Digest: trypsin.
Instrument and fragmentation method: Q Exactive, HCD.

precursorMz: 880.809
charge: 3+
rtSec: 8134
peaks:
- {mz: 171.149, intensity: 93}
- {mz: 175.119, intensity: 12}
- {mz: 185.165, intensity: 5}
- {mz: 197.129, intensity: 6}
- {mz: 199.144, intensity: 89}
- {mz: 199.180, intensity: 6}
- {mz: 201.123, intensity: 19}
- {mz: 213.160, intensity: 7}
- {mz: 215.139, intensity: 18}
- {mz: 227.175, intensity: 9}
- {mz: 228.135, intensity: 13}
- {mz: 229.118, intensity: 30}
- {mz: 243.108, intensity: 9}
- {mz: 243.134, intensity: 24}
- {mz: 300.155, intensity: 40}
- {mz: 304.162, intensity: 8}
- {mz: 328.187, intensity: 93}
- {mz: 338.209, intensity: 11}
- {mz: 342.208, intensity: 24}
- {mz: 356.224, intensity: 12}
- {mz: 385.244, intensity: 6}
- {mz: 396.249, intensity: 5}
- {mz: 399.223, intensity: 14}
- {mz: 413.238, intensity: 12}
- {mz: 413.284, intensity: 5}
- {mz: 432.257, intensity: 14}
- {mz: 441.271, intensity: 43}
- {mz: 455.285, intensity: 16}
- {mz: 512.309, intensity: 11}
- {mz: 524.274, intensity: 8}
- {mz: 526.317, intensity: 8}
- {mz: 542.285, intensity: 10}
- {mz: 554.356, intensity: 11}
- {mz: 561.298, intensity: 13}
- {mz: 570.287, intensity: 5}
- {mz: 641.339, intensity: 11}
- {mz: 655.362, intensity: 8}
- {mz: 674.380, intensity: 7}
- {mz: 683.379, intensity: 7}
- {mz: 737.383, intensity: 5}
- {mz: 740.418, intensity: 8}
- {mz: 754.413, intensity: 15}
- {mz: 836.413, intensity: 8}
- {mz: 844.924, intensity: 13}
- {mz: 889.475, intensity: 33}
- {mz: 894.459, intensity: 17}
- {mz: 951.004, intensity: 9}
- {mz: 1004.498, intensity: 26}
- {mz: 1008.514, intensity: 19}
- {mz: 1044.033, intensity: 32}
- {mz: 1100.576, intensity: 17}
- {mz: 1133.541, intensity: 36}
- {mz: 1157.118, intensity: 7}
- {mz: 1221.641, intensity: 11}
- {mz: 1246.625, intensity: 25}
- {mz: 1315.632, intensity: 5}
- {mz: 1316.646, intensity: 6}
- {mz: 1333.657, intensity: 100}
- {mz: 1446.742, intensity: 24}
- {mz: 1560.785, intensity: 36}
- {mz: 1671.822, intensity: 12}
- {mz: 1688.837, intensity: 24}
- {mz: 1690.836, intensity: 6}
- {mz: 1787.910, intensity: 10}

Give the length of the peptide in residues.
23 residues long.

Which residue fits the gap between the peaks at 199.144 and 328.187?
For a gap of 129.043, the match is glutamate (E), with residue mass 129.043.

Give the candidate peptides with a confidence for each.
VVELLADIVQNISLEDSQIEKER
Reliability: 99%

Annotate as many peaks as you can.
a2 = 171.149; y1 = 175.119; int IV-CO = 185.165; b2 = 199.144; int LL-CO = 199.180; int IS = 201.123; int IV = 213.160; int EL-CO = 215.139; int LL = 227.175; int VQ = 228.135; int VE = 229.118; int QN = 243.108; int EL = 243.134; int LAD = 300.155; y2 = 304.162; b3 = 328.187; int ADIV = 399.223; int LLAD = 413.238; y3 = 432.257; b4 = 441.271; int VELL = 455.285; b5 = 554.356; y4 = 561.298; y5 = 674.380; b7 = 740.418; y14-NH3^2+ = 836.413; y14^2+ = 844.924; y7 = 889.475; y15^2+ = 894.459; y16^2+ = 951.004; y8 = 1004.498; y17^2+ = 1008.514; y18^2+ = 1044.033; y19^2+ = 1100.576; y9 = 1133.541; y20^2+ = 1157.118; y21^2+ = 1221.641; y10 = 1246.625; y11 = 1333.657; y12 = 1446.742; y13 = 1560.785; y14-NH3 = 1671.822; y14 = 1688.837; y15 = 1787.910

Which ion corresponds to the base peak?
The peak at m/z 1333.657 comes from y11, that is, the last 11 residues (SLEDSQIEKER), charge 1+.

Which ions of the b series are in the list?
b2, b3, b4, b5 and b7.

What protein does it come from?
Cytochrome b-c1 complex subunit 1, mitochondrial (Uqcrc1, Q68FY0), residues 143 to 165.

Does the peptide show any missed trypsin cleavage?
1 in total, after K21.